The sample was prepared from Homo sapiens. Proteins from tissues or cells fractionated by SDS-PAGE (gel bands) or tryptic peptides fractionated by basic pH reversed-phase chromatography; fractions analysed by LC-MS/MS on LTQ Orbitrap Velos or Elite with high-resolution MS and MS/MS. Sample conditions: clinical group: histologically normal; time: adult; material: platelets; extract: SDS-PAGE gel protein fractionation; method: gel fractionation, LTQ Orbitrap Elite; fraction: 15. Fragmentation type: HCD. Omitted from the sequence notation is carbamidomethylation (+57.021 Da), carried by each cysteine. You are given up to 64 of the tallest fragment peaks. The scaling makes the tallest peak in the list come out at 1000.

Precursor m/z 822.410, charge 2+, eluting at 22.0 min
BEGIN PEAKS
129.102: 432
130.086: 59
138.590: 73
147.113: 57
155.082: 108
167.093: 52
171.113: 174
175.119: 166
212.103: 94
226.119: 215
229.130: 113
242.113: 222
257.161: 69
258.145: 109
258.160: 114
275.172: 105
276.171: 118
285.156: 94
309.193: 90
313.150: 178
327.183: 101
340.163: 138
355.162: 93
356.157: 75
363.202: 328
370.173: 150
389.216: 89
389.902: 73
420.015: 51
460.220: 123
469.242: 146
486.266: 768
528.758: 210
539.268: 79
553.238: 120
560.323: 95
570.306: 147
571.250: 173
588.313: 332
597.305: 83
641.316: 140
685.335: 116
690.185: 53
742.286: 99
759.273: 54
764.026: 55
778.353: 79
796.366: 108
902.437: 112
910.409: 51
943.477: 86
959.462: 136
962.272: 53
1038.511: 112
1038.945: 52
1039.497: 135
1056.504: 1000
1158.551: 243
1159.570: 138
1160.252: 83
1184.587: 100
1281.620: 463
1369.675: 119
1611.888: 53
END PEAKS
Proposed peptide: KFSPGAPGGSGSQPNQK
Match confidence: 0.99
Mods: none | Elemental formula: C70H110N22O24 | Calculated mass: 1642.8063 Da | Share of listed intensity explained: 75% | Bonds covered: 11 of 16 | Protein match: Zyxin (ZYX, Q15942) | Position in protein: 279-295 | Taxon: Homo sapiens | Order taken from the database: K1-F2, G5-A6, G9-G11, S12-Q13
Marked peaks: y1-H2O = 129.102; y1-NH3 = 130.086; y1 = 147.113; internal-PG = 155.082; internal-PN = 212.103; internal-QP = 226.119; internal-SPG = 242.113; y2-H2O = 257.161; y2-NH3 = 258.145; b2-H2O = 258.160; y2 = 275.172; b2 = 276.171; internal-SQP = 313.150; internal-QPN = 340.163; internal-PGGSG = 356.157; b3 = 363.202; internal-GSQP = 370.173; y3 = 389.216; y4-NH3 = 469.242; y4 = 486.266; y11^2+ = 528.758; a6 = 560.323; b6-H2O = 570.306; b6 = 588.313; y5-NH3 = 597.305; y14^2+ = 641.316; b15^2+ = 685.335; y9 = 902.437; b11 = 943.477; y10 = 959.462; y11-H2O = 1038.511; y11-NH3 = 1039.497; y11 = 1056.504; b13 = 1158.551; y13 = 1184.587; y14 = 1281.620; b15 = 1369.675